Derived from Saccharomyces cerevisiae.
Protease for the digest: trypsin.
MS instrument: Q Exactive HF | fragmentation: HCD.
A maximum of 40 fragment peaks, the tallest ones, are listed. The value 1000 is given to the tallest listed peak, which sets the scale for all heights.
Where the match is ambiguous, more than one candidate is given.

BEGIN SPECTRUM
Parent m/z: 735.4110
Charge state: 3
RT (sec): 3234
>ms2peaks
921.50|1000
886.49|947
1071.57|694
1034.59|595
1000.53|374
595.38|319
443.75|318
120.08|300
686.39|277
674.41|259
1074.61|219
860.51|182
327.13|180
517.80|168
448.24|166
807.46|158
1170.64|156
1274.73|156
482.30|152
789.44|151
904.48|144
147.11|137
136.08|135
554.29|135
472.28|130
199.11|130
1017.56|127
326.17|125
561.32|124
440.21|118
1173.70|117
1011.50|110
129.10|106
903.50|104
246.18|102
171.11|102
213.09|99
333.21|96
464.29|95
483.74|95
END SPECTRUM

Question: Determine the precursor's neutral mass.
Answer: It is 2203.211 Da, since (m/z − 1.00728) × 3 gives that value.

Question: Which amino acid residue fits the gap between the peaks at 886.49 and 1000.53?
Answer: The step is 114.04; asparagine (N) has residue mass 114.04 and matches it.

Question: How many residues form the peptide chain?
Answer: Length: 21 residues.

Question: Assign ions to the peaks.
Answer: [(147.11, "y1"), (246.18, "y2"), (333.21, "y3"), (448.24, "y4"), (561.32, "y5"), (674.41, "y6"), (789.44, "y7"), (886.49, "y8"), (443.75, "y8++"), (1000.53, "y9"), (1071.57, "y10"), (1170.64, "y11"), (482.30, "b5"), (595.38, "b6"), (807.46, "b8"), (921.50, "b9"), (1034.59, "b10"), (129.10, "y1-H2O"), (464.29, "b5-H2O"), (903.50, "b9-H2O"), (904.48, "b9-NH3"), (1017.56, "b10-NH3"), (171.11, "internal GI"), (213.09, "internal PD"), (326.17, "internal LPD"), (327.13, "internal PDN"), (440.21, "internal LPDN"), (554.29, "internal PDLID")]

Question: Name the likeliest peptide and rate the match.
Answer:
1. LPGITLPDNLVANPDLIDSVK [98%]